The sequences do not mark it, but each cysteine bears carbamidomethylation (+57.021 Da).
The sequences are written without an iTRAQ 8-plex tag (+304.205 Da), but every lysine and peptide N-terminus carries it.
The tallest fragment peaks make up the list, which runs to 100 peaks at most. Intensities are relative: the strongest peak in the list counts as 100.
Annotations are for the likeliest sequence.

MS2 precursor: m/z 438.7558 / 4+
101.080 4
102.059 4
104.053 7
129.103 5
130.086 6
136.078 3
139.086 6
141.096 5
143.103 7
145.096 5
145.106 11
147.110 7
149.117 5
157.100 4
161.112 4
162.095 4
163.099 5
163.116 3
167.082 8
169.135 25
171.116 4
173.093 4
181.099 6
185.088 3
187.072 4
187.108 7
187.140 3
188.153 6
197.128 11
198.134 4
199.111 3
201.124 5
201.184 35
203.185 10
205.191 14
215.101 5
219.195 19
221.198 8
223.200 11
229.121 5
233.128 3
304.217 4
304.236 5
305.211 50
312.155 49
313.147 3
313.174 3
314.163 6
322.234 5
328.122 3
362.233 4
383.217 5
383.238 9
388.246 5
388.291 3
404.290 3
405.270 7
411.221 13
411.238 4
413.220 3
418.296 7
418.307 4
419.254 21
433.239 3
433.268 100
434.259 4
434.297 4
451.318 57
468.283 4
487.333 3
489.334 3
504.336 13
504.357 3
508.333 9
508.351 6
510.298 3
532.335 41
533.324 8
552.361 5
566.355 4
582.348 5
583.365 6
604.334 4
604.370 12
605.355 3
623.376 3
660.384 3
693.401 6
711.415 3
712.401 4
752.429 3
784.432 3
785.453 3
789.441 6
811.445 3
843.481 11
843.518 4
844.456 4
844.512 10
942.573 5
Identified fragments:
mz,ion
451.318,y1 +K
582.348,y2 +M
711.415,y3 +E
660.384,y9(2+)
433.268,b1 +Q
532.335,b2 +V
843.481,b5 +PVD
942.573,b6 +V
434.297,y1-17
693.401,y3-18
405.270,a1
504.336,a2
434.259,p-18(4+)
312.155,int. PVD
411.221,int. VPVD
104.053,imm. M
305.211,whole tag
Proposed sequence: QVPVDVVEMK
Certainty: 99%
Molecular formula: C64[13C]14H134N18[15N]2O22S; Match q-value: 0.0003; Species: Felis catus; Precursor neutral mass: 1750.994 Da; Order taken from the database: P3-D5

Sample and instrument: In terms of species, the sample is from Felis catus. Recorded for this sample: time: 7 days post-infection. Digestion enzyme: trypsin. Data acquired on TripleTOF 5600.